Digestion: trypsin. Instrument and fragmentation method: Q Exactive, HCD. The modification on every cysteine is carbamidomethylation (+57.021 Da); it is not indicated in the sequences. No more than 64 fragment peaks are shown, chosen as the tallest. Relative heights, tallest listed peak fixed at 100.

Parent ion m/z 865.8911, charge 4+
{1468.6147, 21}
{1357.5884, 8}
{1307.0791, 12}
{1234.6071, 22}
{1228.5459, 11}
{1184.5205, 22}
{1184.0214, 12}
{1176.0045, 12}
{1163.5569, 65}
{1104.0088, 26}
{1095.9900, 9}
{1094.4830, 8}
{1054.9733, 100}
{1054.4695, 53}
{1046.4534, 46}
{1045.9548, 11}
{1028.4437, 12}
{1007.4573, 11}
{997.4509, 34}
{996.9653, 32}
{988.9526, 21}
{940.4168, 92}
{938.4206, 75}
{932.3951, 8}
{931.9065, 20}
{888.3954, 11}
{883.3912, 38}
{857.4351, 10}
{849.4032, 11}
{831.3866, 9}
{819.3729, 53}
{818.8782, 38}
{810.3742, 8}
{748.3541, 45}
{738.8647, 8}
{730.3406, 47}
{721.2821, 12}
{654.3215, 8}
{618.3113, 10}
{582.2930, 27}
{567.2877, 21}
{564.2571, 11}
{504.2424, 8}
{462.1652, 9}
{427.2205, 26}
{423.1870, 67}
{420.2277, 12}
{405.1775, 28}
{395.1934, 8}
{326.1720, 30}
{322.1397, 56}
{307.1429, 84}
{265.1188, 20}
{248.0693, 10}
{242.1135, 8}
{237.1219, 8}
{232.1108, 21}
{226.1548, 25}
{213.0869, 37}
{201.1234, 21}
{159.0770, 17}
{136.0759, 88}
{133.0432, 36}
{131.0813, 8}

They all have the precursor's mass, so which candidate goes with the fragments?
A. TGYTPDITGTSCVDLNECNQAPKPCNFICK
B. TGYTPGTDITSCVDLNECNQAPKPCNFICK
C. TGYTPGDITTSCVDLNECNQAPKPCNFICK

A, TGYTPDITGTSCVDLNECNQAPKPCNFICK. For the b and y ions, the match counts are 23 for A, 21 for B and 21 for C.

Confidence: 99%
Interpreted peaks: a2 131.0813; Imm-C(cam) 133.0432; Imm-Y 136.0759; b2 159.0770; int. PD 213.0869; int. PK 226.1548; int. YT-28 237.1219; int. SC 248.0693; int. YT 265.1188; y2 307.1429; b3 322.1397; int. PDI 326.1720; a4 395.1934; b4-18 405.1775; y3 420.2277; b4 423.1870; int. TPDI 427.2205; int. SCVD 462.1652; y4 567.2877; y9^2 582.2930; b7-18 730.3406; y12^2 738.8647; b7 748.3541; y13-17^2 810.3742; y13^2 818.8782; y13^2 13C 819.3729; b8-18 831.3866; b8 849.4032; y14^2 883.3912; b9-18 888.3954; y15-17^2 931.9065; y7 938.4206; y15^2 940.4168; y16^2 996.9653; b10 1007.4573; y17-17^2 1045.9548; y17^2 1054.4695; y17^2 13C 1054.9733; b11 1094.4830; y18^2 1104.0088; y9 1163.5569; y19^2 1184.0214; y19^2 13C 1184.5205; y10 1234.6071; b14 1468.6147